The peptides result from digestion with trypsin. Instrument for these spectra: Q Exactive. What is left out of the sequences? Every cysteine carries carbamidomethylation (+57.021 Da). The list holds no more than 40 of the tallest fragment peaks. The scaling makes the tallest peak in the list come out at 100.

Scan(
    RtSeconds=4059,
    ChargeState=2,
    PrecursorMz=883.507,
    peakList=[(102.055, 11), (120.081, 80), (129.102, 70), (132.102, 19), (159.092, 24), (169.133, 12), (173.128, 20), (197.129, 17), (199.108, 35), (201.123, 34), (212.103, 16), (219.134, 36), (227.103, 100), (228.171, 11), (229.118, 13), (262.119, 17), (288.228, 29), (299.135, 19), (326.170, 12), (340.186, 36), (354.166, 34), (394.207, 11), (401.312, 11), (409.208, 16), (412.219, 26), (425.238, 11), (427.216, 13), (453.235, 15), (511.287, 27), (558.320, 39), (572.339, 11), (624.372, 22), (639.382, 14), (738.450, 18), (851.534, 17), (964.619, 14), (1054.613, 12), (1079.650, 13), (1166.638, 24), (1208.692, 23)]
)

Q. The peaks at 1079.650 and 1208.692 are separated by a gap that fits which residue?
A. The residue mass of glutamate (E) is 129.043, which matches the gap of 129.042.

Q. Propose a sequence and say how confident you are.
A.
- VKPNSLVLIDEPELSL (prob. 90%)

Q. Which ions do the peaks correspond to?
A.
102.055 → imm(E)
132.102 → y1
201.123 → y2-H2O
219.134 → y2
228.171 → b2
299.135 → internal-PNS
340.186 → internal-PEL
412.219 → internal-PNSL
427.216 → internal-PELS
511.287 → internal-PNSLV
624.372 → internal-PNSLVL
639.382 → b6
738.450 → b7
851.534 → b8
964.619 → b9
1079.650 → b10
1208.692 → b11

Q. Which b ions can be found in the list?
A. b2, b6, b7, b8, b9, b10 and b11.

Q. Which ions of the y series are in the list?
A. y1 and y2.